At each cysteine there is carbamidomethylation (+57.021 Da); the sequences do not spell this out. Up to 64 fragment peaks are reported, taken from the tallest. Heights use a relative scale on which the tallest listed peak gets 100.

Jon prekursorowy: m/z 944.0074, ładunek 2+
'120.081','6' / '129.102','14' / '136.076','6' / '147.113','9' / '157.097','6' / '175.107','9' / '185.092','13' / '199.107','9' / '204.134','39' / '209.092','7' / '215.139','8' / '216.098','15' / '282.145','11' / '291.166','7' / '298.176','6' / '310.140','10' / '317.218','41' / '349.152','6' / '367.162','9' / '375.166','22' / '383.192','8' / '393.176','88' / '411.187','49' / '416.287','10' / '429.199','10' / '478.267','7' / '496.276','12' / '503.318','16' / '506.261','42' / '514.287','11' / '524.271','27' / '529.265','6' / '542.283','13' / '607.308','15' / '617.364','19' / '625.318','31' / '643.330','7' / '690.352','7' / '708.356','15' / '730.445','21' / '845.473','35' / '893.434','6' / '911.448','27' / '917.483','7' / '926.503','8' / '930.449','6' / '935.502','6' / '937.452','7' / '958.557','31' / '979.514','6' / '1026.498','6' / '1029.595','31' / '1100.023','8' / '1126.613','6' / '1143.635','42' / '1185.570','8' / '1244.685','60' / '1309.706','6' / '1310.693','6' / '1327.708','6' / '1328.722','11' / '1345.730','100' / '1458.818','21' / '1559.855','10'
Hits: {"EPTTLTTNALDLNSVLGK": "near certain, 99%"}
Chemical formula: C81H139N21O30; Monoisotopic mass: 1885.9997 Da; Protein: Aminoacyl tRNA synthase complex-interacting multifunctional protein 2 (AIMP2, Q13155); Residues: 97-114; Taxon: Homo sapiens
Annotation: 147.11 is y(1) +K; 204.13 is y(2) +G; 317.22 is y(3) +L; 416.29 is y(4) +V; 503.32 is y(5) +S; 617.36 is y(6) +N; 730.45 is y(7) +L; 845.47 is y(8) +D; 958.56 is y(9) +L; 1029.60 is y(10) +A; 1143.64 is y(11) +N; 1244.69 is y(12) +T; 1345.73 is y(13) +T; 1458.82 is y(14) +L; 1559.86 is y(15) +T; 429.20 is b(4); 542.28 is b(5) +L; 643.33 is b(6) +T; 129.10 is y(1)-H2O; 1126.61 is y(11)-NH3; 209.09 is b(2)-H2O; 310.14 is b(3)-H2O; 411.19 is b(4)-H2O; 524.27 is b(5)-H2O; 625.32 is b(6)-H2O; 911.45 is b(9)-H2O; 199.11 is a(2); 514.29 is a(5); 935.50 is prec-NH3^2; 215.14 is internal TL; 216.10 is internal TN

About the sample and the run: Species of origin: Homo sapiens. Peptides were fragmented with HCD.